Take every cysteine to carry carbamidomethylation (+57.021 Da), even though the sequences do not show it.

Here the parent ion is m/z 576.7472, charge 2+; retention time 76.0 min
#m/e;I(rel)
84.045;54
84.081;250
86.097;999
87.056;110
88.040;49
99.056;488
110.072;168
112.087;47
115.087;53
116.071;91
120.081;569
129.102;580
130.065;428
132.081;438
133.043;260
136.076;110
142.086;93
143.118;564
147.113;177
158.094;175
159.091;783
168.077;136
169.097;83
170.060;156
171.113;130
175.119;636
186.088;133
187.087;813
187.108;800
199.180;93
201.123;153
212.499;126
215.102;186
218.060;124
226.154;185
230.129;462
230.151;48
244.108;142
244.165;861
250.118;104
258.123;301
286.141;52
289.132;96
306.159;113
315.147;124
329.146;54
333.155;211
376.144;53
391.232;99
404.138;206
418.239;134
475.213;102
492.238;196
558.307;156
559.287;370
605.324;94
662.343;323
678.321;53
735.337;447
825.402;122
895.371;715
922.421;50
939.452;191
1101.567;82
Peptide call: AWCGWWMR
Probability: 99%
Modified residues: only the fixed ones | Explained intensity: 28% | Backbone bonds with an ion: 6 of 7 | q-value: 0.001 | Order not fixed by the main ion series: A1-W2
Peak labels:
112.087: R-NH3 immonium
133.043: C(cam) immonium
158.094: y1-NH3+
159.091: W immonium
175.119: y1+
230.129: a2+
258.123: b2+
289.132: y2-NH3+
306.159: y2+
404.138: internal WCG
475.213: y3-NH3+
492.238: y3+
678.321: y4+
735.337: y5+
895.371: y6+

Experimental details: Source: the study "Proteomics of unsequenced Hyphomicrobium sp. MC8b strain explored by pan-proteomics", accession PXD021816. The sample was sourced from Hyphomicrobium sp. MC8b. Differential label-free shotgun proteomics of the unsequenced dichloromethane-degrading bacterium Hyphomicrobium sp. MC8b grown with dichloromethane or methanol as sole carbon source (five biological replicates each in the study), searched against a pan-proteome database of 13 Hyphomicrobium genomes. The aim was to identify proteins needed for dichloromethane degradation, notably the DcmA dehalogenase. Protein cleavage by trypsin. MS/MS acquired on Q Exactive HF.